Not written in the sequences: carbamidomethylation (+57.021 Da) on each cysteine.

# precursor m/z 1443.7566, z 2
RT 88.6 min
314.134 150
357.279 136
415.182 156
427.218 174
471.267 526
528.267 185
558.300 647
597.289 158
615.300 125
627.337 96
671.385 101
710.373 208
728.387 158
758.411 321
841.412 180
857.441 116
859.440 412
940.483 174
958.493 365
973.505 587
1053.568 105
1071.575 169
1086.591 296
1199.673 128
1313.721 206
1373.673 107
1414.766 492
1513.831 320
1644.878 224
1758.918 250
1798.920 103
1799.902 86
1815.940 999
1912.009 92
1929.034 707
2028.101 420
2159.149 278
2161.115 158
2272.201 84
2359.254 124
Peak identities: 471.27 is y(4); 558.30 is y(5); 671.39 is y(6); 758.41 is y(7); 973.51 is y(9); 1086.59 is y(10); 1199.67 is y(11); 1313.72 is y(12); 1414.77 is y(13); 1513.83 is y(14); 1644.88 is y(15); 1758.92 is y(16); 1815.94 is y(17); 1929.03 is y(18); 2159.15 is y(20); 2272.20 is y(21); 2359.25 is y(22); 415.18 is b(4); 528.27 is b(5); 615.30 is b(6); 728.39 is b(7); 958.49 is b(9); 1071.58 is b(10); 1373.67 is b(13); 1798.92 is y(17)-NH3; 1912.01 is y(18)-NH3; 597.29 is b(6)-H2O; 710.37 is b(7)-H2O; 841.41 is b(8)-H2O; 940.48 is b(9)-H2O; 1053.57 is b(10)-H2O; 314.13 is int PTD; 427.22 is int PTDL; 627.34 is int PTDLSL; 1799.90 is y(17)-NH3 13C
Call: TPTDLSLMVLGNMVTNLINTSISPAQR
Confidence: 0.99
PTMs: none
Theoretical neutral mass: 2885.4991 Da
Error: -0.1 ppm
Bonds covered: 18 of 26
Protein: UPF0352 protein plu2871 (plu2871, Q7N351)
Species: Photorhabdus laumondii
Precursor neutral mass: 2885.499 Da
Order not shown by the fragments: T1-D4, M8-V9, N19-T20, P24-R27

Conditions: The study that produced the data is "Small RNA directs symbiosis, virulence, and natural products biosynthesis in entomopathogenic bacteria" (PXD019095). This sample is of Photorhabdus laumondii origin. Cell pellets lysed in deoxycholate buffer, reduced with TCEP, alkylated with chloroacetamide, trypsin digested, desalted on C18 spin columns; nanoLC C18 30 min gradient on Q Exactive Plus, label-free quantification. The peptides result from digestion with trypsin.